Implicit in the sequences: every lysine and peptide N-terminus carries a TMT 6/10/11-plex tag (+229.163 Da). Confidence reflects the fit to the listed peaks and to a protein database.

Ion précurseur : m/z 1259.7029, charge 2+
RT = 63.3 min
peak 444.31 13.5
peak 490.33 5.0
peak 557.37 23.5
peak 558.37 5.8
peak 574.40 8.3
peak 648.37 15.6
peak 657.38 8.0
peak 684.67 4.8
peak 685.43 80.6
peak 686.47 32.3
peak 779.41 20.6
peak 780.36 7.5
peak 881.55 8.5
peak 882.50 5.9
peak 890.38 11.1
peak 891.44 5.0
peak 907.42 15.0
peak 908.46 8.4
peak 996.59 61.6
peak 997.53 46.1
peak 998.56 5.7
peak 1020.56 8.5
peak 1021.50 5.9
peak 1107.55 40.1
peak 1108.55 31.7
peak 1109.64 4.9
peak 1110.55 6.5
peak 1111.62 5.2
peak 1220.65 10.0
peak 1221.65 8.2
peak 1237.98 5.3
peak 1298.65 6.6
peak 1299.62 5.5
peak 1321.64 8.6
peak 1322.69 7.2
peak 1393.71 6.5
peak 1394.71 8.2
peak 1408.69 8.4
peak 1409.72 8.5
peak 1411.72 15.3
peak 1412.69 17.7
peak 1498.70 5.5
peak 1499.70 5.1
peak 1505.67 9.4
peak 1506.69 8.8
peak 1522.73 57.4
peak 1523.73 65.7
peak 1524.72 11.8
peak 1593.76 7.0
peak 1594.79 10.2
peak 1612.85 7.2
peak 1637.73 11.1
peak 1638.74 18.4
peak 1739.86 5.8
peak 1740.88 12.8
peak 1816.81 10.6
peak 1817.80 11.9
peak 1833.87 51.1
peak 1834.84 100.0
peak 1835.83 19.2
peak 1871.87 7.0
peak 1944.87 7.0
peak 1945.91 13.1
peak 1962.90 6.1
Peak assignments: 490.33 is y2 +NK, 648.37 is y4 +GT, 779.41 is y5 +M, 907.42 is y6 +Q, 1020.56 is y7 +L, 1107.55 is y8 +S, 1220.65 is y9 +I, 1321.64 is y10 +T, 1408.69 is y11 +S, 1522.73 is y12 +N, 1637.73 is y13 +D, 1833.87 is y15 +PV, 444.31 is b2 +LT, 557.37 is b3 +L, 685.43 is b4 +Q, 881.55 is b6 +PV, 996.59 is b7 +D, 1110.55 is b8 +N, 1298.65 is b10 +ST, 1411.72 is b11 +I, 1498.70 is b12 +S, 1739.86 is b14 +LQ, 574.40 is y3-NH3, 890.38 is y6-NH3, 1505.67 is y12-NH3, 1816.81 is y15-NH3, 1944.87 is y16-NH3, 1393.71 is b11-H2O, 1394.71 is b11-NH3, 1593.76 is b13-H2O, 1594.79 is b13-NH3, 657.38 is a4, 558.37 is b3 isotope, 686.47 is b4 isotope, 780.36 is y5 isotope, 882.50 is b6 isotope, 891.44 is y6-NH3 isotope, 908.46 is y6 isotope, 997.53 is b7 isotope, 1021.50 is y7 isotope, 1108.55 is y8 isotope, 1111.62 is b8 isotope, 1221.65 is y9 isotope, 1299.62 is b10 isotope, 1322.69 is y10 isotope, 1409.72 is y11 isotope, 1499.70 is b12 isotope, 1506.69 is y12-NH3 isotope, 1523.73 is y12 isotope, 1817.80 is y15-NH3 isotope
Likeliest peptide: LTLQPVDNSTISLQMGTNK, 0.99
Molecular formula: C103[13C]8H190N26[15N]2O35S
Monoisotopic mass: 2517.3878 Da
Precursor mass error: +1.4 ppm
Explained intensity: 78%
Bond coverage: 14 of 18
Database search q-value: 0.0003
Organism: Homo sapiens

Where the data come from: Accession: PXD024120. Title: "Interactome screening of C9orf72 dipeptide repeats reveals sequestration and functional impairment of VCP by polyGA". organism=Homo sapiens. Sample conditions: strain: HEK293T; material: cells; extract: streptavidin pull-down of biotinylated proteins; mixed conditions: BioID2 alone, BioID2-polyGP, -polyGA, -polyPA, -polyGR, -polyPR, pools. Digested with trypsin. The instrument was Orbitrap Fusion Lumos, and the fragmentation method was CID. Low-resolution MS/MS; allow 0.5 m/z on fragment masses.